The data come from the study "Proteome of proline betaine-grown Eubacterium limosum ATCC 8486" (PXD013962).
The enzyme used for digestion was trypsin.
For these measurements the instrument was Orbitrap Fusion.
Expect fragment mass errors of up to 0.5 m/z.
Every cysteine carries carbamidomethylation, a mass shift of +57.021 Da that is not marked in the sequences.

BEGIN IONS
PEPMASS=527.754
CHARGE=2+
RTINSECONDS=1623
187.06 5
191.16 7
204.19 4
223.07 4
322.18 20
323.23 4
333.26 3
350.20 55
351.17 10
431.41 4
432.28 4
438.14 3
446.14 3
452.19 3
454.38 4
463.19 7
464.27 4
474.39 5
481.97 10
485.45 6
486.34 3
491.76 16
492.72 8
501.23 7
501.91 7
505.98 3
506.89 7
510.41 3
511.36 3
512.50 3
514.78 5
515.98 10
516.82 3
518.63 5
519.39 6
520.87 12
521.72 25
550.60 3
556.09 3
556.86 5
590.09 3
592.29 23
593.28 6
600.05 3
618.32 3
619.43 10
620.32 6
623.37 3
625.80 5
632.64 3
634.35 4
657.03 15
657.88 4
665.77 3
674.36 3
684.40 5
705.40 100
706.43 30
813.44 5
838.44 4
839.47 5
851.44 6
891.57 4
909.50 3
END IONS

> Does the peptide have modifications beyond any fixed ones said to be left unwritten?
The answer is no.

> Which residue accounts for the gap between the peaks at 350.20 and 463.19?
Observed 112.99, residue mass 113.08, matched to leucine or isoleucine (L/I).

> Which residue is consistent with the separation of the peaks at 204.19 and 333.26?
The gap equals 129.07 and corresponds to glutamate (E), which has a residue mass of 129.04.

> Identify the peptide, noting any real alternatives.
YWICVEGK (prob. 0.99)

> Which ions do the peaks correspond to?
ion	m/z
y6	705.40
b2	350.20
y6 13C	706.43
y5	592.29
a2	322.18
b2 13C	351.17
b3	463.19
b6	851.44
y5 13C	593.28
y7	891.57
y2	204.19
y3	333.26
b4	623.37

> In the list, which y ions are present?
y2, y3, y5, y6 and y7.

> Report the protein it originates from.
UPF0291 protein PTZ04_11980 (PTZ04_11980, A0ABT5UPU0), residues 289 to 296; number of other genes with the same peptide: 2.

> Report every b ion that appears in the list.
b2, b3, b4 and b6.

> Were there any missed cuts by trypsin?
There are none.